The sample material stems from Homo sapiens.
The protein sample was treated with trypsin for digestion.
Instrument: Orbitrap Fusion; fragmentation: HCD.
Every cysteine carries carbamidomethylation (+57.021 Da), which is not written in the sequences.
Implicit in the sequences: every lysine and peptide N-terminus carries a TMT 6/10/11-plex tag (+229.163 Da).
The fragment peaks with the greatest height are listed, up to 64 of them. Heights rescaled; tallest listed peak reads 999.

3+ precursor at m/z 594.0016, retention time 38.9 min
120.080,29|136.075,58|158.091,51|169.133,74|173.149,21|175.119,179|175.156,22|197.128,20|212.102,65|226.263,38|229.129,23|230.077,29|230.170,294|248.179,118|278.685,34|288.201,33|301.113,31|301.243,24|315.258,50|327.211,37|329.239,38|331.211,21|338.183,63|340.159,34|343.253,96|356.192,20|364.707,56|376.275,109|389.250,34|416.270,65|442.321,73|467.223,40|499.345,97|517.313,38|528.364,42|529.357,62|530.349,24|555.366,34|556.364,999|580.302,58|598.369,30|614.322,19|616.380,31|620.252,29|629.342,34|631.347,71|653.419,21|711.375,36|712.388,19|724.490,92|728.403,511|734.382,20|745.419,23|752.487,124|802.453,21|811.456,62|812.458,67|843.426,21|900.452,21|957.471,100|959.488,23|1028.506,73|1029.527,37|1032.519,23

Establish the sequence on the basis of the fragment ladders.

The uncharged mass of the precursor at m/z 594.0016 (3+) is 1778.983 Da.

y ladder from the C-terminus, baseline water + proton = 19.018:
y1 175.119: +156.101 = R
y2 288.201: +113.082 = L/I
y3 389.250: +101.049 = T
y4 517.313: +128.063 = Q
y5 631.347: +114.034 = N
y6 728.403: +97.056 = P
y7 843.426: +115.023 = D
y8 900.452: +57.026 = G
y9 957.471: +57.019 = G
y10 1028.506: +71.035 = A
Gap between the last y ion and the whole peptide (MH+): 751.48 = a stretch that the mass alone does not identify

b series, N-terminal residue first, counted from a proton (1.007):
b1 343.253: +342.246 = L/I with the terminal +229.16
b2 442.321: +99.068 = V
b3 499.345: +57.024 = G
b4 556.364: +57.019 = G
b5 653.419: +97.055 = P
b6 752.487: +99.068 = V

The matched peptide reads LVGGPVAGGDPNQTIR and has a calculated mass of 1778.984 Da. Note that the steps do not separate L from I.

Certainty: 0.99
Fragment matches: y1 +R = 175.119, y2 +I = 288.201, y3 +T = 389.250, y4 +Q = 517.313, y5 +N = 631.347, y6 +P = 728.403, y6^2 = 364.707, y7 +D = 843.426, y8 +G = 900.452, y9 +G = 957.471, y10 +A = 1028.506, b1 +L = 343.253, b2 +V = 442.321, b3 +G = 499.345, b4 +G = 556.364, b5 +P = 653.419, b6 +V = 752.487, y1-NH3 = 158.091, y5-NH3 = 614.322, y6-NH3 = 711.375, y6-NH3^2 = 356.192, a1 = 315.258, a6 = 724.490, int. PV-CO = 169.133, int. PV = 197.128, int. PN = 212.102, int. GGD = 230.077, int. AGGD = 301.113, int. PNQ = 340.159, whole tag = 230.170